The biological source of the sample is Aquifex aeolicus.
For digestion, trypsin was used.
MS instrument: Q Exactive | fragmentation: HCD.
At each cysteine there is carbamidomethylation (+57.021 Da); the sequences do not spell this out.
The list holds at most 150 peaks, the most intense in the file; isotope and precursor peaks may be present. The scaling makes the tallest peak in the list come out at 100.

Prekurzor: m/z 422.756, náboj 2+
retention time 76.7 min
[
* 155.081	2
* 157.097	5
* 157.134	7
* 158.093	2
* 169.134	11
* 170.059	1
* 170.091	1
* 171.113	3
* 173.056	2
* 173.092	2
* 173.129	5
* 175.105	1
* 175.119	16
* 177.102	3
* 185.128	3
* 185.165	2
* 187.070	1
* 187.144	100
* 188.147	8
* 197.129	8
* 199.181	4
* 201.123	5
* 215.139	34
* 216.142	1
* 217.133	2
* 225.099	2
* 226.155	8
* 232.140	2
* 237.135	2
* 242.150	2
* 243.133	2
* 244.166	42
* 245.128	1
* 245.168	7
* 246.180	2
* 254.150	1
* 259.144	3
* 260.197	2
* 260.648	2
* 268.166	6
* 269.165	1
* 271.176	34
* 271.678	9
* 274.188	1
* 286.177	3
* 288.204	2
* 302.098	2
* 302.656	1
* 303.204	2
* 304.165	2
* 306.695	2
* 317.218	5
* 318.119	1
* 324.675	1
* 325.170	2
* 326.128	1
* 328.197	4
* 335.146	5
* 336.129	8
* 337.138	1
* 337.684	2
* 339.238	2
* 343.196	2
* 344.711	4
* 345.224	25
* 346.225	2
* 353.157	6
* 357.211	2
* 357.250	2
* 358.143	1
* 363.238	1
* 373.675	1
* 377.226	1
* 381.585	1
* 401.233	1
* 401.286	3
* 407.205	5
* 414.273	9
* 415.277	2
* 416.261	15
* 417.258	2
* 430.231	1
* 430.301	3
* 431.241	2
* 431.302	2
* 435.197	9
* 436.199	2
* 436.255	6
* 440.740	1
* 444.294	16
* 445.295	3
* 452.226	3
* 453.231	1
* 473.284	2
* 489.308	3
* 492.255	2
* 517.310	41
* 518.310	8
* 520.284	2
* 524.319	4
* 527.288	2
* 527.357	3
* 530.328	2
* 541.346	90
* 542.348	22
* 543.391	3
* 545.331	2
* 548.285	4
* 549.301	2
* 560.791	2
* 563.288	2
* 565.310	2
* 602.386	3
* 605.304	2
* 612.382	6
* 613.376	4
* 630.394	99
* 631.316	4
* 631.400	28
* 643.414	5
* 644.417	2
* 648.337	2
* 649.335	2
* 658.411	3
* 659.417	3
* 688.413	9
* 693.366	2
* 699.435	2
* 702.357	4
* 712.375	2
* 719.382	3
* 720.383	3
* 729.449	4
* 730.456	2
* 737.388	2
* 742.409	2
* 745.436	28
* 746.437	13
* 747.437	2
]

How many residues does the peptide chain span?
A total of 8 residues.

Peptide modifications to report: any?
The answer is no.

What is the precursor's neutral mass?
Evaluating 2 × (m/z − 1.00728) gives 843.497 Da.

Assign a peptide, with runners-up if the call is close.
VGFPVAVR, near certain

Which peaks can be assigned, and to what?
541.346  y5
271.176  y5^2
745.436  y7
345.224  y3
542.348  y5 iso1
444.294  y4
175.119  y1
746.437  y7 iso1
688.413  y6
271.678  y5^2 iso1
268.166  int. PVA
157.097  b2
524.319  y5-NH3
328.197  y3-NH3
344.711  y6^2
445.295  y4 iso1
747.437  y7 iso2
158.093  y1-NH3
346.225  y3 iso1
304.165  b3
274.188  y2
Looks chimeric with: QSHVLTAIGIPK/3 at m/z 421.92, with y2 244.166, b3 353.157, y3 357.250, y4 414.273, b4 452.226, y5 527.357, b5 565.310